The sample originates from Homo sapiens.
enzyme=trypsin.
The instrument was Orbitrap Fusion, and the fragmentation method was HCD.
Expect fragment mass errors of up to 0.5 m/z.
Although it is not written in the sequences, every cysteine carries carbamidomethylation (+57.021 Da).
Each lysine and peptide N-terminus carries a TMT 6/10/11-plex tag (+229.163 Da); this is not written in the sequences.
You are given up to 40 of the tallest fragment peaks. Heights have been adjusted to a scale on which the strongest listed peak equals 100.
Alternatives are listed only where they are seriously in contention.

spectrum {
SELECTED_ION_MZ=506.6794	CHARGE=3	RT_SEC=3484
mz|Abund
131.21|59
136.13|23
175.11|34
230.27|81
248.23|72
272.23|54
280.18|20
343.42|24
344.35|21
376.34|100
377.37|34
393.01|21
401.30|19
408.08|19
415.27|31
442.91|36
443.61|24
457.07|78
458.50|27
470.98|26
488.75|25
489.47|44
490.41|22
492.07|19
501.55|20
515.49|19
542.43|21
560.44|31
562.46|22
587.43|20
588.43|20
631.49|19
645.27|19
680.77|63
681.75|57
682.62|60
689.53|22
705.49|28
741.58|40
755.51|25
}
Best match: IEKTVIK (0.75); KLESLLK (0.05)
More than one sequence is compatible with the scan.
Annotation, taking the likeliest candidate: 343.42: b1, 376.34: y1, 377.37: y1 13C, 393.01: y6+++, 415.27: b3++, 457.07: b4-H2O++, 489.47: y2, 588.43: y3 or y6++, 689.53: y4